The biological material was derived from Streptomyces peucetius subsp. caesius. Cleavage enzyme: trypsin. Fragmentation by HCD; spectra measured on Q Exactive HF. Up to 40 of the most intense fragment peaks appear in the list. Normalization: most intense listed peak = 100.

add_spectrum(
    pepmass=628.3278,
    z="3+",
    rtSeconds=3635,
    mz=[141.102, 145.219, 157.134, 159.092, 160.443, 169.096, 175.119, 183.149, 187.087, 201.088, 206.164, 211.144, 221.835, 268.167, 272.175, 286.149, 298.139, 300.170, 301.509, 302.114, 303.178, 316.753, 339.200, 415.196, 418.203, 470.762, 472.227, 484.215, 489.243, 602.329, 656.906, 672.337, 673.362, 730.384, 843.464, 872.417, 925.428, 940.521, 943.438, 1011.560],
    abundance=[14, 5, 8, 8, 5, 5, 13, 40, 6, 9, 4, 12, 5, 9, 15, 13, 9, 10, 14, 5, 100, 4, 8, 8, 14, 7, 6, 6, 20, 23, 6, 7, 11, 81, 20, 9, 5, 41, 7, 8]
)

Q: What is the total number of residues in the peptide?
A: It contains 18 residues.

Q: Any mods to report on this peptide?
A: Nope.

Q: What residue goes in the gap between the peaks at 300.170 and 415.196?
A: For a gap of 115.026, the match is aspartate (D), with residue mass 115.027.

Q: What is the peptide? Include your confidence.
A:
#1 LWDSLGAEAPLGALADQR (99%)

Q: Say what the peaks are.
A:
ion	m/z
internal AP-CO	141.102
imm(W)	159.092
internal AP	169.096
y1	175.119
internal PL-CO	183.149
internal AE	201.088
internal PL	211.144
internal PLG	268.167
a2	272.175
y2-NH3	286.149
internal EAP	298.139
b2	300.170
internal WD	302.114
y2	303.178
internal APLG	339.200
b3	415.196
y3	418.203
y9²⁺	470.762
b4-H2O	484.215
y4	489.243
y5	602.329
b6	672.337
y6	673.362
y7	730.384
y8	843.464
b8	872.417
b9-H2O	925.428
y9	940.521
b9	943.438
y10	1011.560

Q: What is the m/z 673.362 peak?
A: The peak at m/z 673.362 is the ion y6, which here means the last 6 residues (ALADQR), charge 1+.

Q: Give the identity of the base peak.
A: Assignment for m/z 303.178: y2, i.e. the last 2 residues (QR), charge 1+.

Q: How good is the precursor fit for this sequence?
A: The expected m/z is 628.3268, making the error +1.6 ppm.

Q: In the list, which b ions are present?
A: b2, b3, b6, b8 and b9.